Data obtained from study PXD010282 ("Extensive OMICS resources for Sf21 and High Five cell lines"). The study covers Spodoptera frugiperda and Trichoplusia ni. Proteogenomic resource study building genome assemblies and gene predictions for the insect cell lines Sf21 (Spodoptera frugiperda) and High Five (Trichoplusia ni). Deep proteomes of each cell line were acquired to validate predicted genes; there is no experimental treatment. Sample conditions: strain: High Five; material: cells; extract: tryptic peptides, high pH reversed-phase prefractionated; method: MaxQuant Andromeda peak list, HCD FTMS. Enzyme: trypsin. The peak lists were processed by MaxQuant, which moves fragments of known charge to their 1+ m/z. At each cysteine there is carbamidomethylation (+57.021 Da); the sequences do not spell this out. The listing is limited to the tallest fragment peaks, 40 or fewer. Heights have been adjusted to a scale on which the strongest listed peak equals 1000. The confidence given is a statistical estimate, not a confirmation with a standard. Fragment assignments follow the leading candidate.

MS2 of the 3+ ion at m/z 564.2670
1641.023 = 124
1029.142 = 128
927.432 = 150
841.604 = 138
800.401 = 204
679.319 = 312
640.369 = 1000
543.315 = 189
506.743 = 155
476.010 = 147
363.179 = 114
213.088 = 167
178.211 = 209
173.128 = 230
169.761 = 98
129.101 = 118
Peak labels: 543.315: y5 | 640.369: y6 | 800.401: y7 | 506.743: y9++ | 679.319: b7 | 129.101: y1-H2O | 213.088: int PD
Shortlist:
  AAHPSSQPDCPPEVAK, 90%
PTMs: only the fixed ones; Elemental formula: C71H111N21O25S; Calculated mass: 1689.7781 Da; Intensity explained: 62%; Backbone bonds with an ion: 4 of 15; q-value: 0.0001; Measured neutral mass: 1689.779 Da; Order not shown by the fragments: A1-Q7, P8-D9, P12-K16